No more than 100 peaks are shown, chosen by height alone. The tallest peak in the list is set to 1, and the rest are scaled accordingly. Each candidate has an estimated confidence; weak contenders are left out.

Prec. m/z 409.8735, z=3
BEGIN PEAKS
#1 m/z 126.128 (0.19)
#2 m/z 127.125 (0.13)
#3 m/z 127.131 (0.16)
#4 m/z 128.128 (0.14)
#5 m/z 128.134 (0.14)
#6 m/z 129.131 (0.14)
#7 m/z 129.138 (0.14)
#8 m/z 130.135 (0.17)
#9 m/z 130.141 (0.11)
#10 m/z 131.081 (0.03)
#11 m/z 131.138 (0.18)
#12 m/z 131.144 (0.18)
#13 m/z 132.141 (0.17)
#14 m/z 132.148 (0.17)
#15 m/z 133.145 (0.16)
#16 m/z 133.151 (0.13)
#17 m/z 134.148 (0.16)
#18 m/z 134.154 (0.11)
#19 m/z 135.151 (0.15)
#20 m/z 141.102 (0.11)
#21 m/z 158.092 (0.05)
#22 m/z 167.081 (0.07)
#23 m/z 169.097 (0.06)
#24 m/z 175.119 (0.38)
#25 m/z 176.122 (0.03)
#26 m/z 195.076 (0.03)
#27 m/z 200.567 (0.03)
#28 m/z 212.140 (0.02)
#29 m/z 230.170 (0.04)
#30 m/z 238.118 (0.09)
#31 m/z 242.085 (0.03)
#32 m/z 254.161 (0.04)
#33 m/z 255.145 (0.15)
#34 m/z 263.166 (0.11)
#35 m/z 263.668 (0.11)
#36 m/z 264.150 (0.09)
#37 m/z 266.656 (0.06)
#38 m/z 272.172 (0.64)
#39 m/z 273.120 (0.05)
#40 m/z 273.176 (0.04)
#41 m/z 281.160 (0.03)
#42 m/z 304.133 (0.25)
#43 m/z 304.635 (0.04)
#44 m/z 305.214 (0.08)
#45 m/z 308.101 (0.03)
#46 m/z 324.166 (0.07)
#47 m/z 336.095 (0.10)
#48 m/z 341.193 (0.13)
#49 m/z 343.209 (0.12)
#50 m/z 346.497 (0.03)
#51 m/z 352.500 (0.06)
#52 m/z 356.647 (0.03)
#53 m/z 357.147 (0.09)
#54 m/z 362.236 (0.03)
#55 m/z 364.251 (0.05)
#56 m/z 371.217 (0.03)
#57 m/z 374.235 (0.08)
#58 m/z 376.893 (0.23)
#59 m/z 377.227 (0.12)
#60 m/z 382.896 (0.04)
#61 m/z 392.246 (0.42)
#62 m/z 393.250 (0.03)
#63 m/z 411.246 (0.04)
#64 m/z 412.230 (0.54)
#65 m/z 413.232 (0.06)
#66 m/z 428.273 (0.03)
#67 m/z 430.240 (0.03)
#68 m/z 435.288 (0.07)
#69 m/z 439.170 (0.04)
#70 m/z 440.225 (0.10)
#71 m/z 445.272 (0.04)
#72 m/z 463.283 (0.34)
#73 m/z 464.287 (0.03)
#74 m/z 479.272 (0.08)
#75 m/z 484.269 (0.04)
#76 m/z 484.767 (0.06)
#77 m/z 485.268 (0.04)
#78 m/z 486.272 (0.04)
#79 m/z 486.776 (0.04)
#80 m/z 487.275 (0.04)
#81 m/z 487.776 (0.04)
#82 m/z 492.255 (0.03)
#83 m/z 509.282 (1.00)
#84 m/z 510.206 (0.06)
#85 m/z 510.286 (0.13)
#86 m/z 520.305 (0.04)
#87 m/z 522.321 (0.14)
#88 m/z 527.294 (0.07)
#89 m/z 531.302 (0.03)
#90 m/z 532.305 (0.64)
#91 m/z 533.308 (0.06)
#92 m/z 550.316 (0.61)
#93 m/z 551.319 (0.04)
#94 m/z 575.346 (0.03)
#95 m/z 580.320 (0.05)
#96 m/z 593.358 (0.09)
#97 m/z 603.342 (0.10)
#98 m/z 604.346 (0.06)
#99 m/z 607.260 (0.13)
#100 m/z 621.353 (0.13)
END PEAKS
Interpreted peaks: 175.12 y1 +R; 272.17 y2 +P; 439.17 y3 +S[Phospho]; 510.21 y4 +A; 607.26 y5 +P; 304.13 y5^2+; 392.25 b1 +[TMTpro]-S; 463.28 b2 +A; 550.32 b3 +S; 621.35 b4 +A; 158.09 y1-NH3; 254.16 y2-H2O; 255.15 y2-NH3; 341.19 y3-H3PO4; 412.23 y4-H3PO4; 509.28 y5-H3PO4; 580.32 y6-H3PO4; 445.27 b2-H2O; 532.31 b3-H2O; 603.34 b4-H2O; 364.25 a1; 435.29 a2; 522.32 a3; 593.36 a4; 141.10 int AP-CO; 169.10 int AP; 336.10 int PAS[Phospho]; 305.21 tag ion; 126.13 tag reporter; 127.13 tag reporter; 127.13 tag reporter; 128.13 tag reporter; 128.13 tag reporter; 129.13 tag reporter; 129.14 tag reporter; 130.14 tag reporter; 130.14 tag reporter; 131.14 tag reporter; 131.14 tag reporter; 132.14 tag reporter; 132.15 tag reporter; 133.15 tag reporter; 133.15 tag reporter; 134.15 tag reporter; 134.15 tag reporter; 135.15 tag reporter; 176.12 y1 isotope; 273.18 y2 isotope; 304.64 y5^2+ isotope; 393.25 b1 isotope; 413.23 y4-H3PO4 isotope; 464.29 b2 isotope; 510.29 y5-H3PO4 isotope; 533.31 b3-H2O isotope; 551.32 b3 isotope; 604.35 b4-H2O isotope
Peptide: [TMTpro]-SASAPAS[Phospho]PR
Match confidence: 0.99
Modifications: a TMTpro tag on the N-terminus and phosphorylation on S7
Calculated monoisotopic mass: 1226.5981 Da
Intensity explained: 79%
Cleavages seen: 8 of 8
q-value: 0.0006
Source protein: Catenin delta-2 (CTNND2, Q9UQB3)
Protein's organism: Homo sapiens

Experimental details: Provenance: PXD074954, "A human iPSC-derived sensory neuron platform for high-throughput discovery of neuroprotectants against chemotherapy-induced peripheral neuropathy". Derived from Homo sapiens. The sample: run type: fraction series; extract: Fe-NTA phosphopeptide enrichment; fraction: 9. The peptides result from digestion with trypsin. The mass spectrometer used was Orbitrap Ascend, with HCD as the fragmentation method.